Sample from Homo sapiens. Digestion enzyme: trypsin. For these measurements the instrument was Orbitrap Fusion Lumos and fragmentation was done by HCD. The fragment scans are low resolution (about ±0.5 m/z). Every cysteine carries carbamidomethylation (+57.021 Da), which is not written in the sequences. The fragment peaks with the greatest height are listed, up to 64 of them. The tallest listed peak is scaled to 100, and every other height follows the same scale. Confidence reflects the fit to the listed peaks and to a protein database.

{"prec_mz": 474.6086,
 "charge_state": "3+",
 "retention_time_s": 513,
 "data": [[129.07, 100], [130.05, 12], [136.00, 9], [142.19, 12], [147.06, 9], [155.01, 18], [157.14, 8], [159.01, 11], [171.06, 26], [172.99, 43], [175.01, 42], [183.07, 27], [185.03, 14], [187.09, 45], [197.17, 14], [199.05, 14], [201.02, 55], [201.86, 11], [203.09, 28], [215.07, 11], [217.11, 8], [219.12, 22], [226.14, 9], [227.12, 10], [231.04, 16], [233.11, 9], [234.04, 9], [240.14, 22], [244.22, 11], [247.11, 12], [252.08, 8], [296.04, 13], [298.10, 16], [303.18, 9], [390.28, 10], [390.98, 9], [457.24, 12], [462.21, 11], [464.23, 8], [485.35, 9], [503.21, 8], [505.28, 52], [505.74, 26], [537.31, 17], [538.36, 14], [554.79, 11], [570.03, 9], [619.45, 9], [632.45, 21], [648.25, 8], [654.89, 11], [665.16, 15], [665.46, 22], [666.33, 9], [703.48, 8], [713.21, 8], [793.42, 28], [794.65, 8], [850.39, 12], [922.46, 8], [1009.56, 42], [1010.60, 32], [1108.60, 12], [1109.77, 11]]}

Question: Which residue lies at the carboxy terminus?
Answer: R, that is, arginine.

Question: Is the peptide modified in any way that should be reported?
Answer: Nope.

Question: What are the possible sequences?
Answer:
  ITVVSEKQFSKR	confident

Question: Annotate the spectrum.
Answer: y1-18 = 157.14, y1 = 175.01, a2 = 187.09, b2-18 = 197.17, b2 = 215.07, y2 = 303.18, y3 = 390.28, y7^2+ = 462.21, y8^2+ = 505.28, y4 = 537.31, y9^2+ = 554.79, y5-17 = 648.25, y11^2+ = 654.89, y5 = 665.46, y5 isotope = 666.33, y6 = 793.42, y7 = 922.46, y8 = 1009.56, y8 isotope = 1010.60, y9 = 1108.60

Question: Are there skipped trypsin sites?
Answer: 2 left uncut: after K7 and K11.